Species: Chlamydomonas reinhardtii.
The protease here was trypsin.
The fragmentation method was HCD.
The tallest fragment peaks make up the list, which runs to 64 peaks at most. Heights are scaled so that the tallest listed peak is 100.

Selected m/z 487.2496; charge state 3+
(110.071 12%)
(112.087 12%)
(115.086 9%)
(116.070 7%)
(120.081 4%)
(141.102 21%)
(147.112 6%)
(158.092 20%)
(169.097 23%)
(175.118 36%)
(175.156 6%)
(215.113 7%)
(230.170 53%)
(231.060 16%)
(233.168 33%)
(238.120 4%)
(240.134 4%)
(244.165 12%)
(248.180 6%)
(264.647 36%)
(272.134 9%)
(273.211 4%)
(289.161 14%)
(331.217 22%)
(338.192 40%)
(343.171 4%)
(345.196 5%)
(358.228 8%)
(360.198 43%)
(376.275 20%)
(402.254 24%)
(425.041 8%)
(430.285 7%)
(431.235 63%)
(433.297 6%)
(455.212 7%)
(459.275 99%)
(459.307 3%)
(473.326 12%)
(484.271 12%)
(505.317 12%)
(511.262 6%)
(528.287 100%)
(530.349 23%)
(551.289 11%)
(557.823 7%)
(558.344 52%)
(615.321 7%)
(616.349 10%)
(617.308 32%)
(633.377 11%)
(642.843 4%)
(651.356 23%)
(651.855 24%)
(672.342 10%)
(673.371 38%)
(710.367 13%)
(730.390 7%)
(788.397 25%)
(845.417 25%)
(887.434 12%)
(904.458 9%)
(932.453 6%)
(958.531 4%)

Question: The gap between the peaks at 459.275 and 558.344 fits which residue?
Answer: The gap is 99.069, which matches valine (V), residue mass 99.068.

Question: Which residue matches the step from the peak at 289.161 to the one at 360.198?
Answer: Gap: 71.037 | Match: alanine (A) | Residue mass: 71.037

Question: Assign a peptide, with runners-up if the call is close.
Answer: [TMT6plex]-TAGVDDGSPAAGGR
ID confidence: 99%
Also possible: -

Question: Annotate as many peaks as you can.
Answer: 112.087 -> Imm-R-NH3, 141.102 -> int(PA-CO), 158.092 -> y1-NH3, 169.097 -> int(PA), 175.118 -> y1, 215.113 -> y2-NH3, 230.170 -> tag ion, 231.060 -> int(DD), 240.134 -> int(PAA), 264.647 -> y6 2+, 272.134 -> y3-NH3, 289.161 -> y3, 331.217 -> b1, 343.171 -> y4-NH3, 360.198 -> y4, 402.254 -> b2, 431.235 -> y5, 459.275 -> b3, 511.262 -> y6-NH3, 528.287 -> y6, 530.349 -> a4, 558.344 -> b4, 615.321 -> y7, 672.342 -> y8, 673.371 -> b5, 788.397 -> b6, 845.417 -> b7, 904.458 -> a8, 932.453 -> b8

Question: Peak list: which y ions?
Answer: y1, y3, y4, y5, y6, y7 and y8.

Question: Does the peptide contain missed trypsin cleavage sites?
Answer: No, none.